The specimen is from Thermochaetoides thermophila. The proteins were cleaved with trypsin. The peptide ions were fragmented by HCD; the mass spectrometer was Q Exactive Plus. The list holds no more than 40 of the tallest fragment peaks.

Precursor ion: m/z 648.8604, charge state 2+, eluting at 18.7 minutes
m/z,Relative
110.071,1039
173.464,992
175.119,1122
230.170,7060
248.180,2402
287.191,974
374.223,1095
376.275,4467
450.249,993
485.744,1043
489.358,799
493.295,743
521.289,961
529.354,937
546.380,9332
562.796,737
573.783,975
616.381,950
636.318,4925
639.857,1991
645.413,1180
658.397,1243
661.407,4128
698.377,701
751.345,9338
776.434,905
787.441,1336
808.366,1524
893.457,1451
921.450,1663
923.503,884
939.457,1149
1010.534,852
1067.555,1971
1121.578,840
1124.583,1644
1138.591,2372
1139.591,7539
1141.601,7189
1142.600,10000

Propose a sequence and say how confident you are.
1. (+229.16)-GSFDN(+0.98)GLK(+229.16) (0.99)

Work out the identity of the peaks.
intact tag at 230.170; b1 at 287.191; b2 at 374.223; y1 at 376.275; y2 at 489.358; a3 at 493.295; b3 at 521.289; y3-17 at 529.354; y3 at 546.380; b4 at 636.318; precursor-18^2+ at 639.857; y4 at 661.407; b5 at 751.345; y5 at 776.434; b6 at 808.366; a7 at 893.457; b7 at 921.450; y6 at 923.503; y7 at 1010.534